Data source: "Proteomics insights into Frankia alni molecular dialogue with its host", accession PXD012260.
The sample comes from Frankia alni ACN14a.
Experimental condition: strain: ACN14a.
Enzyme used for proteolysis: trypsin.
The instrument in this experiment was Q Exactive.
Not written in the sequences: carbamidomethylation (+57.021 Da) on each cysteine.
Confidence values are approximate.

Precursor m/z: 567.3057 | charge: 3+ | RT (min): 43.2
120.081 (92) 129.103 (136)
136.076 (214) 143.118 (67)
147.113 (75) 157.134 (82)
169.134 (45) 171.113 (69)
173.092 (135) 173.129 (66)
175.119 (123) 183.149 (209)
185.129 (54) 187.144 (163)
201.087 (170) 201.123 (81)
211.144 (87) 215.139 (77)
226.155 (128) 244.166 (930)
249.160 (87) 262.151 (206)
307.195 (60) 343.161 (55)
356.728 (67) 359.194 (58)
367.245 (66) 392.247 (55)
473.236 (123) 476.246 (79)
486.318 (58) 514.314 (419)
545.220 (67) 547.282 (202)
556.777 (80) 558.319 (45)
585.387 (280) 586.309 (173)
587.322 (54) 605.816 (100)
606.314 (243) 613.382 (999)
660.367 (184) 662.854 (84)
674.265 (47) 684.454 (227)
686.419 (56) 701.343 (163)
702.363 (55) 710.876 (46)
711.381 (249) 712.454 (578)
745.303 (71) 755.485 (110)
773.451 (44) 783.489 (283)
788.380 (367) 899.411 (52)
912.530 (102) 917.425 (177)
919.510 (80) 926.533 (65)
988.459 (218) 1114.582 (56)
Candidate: RPLFVVAESDLNDPK
Confidence: 0.99
Mods: none
Calculated mass: 1698.8941 Da
Intensity explained: 68%
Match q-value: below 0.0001
Protein: Malto-oligosyltrehalose trehalohydrolase (treZ, Q0RNX1)
Location: 280-294
Organism: Frankia alni
Peak identities: 147.11 [y1], 244.17 [y2], 359.19 [y3], 473.24 [y4], 701.34 [y6], 788.38 [y7], 917.43 [y8], 988.46 [y9], 367.25 [b3], 514.31 [b4], 613.38 [b5], 307.20 [b5²⁺], 712.45 [b6], 356.73 [b6²⁺], 783.49 [b7], 392.25 [b7²⁺], 912.53 [b8], 1114.58 [b10], 129.10 [y1-H2O], 226.16 [y2-H2O], 899.41 [y8-H2O], 175.12 [b3-H2O²⁺], 662.85 [b12-NH3²⁺], 486.32 [a4], 585.39 [a5], 684.45 [a6], 143.12 [int VA-CO], 171.11 [int VA], 173.09 [int AE-CO], 183.15 [int PL-CO], 201.09 [int AE], 211.14 [int PL], 343.16 [int DLN], 120.08 [F immonium]
Looks chimeric with: VKTASAPVTAILAVDSR/3 at m/z 567.00, with 262.15 [y2], 476.25 [y4], 547.28 [y5], 660.37 [y6], 773.45 [y7], 926.53 [b10]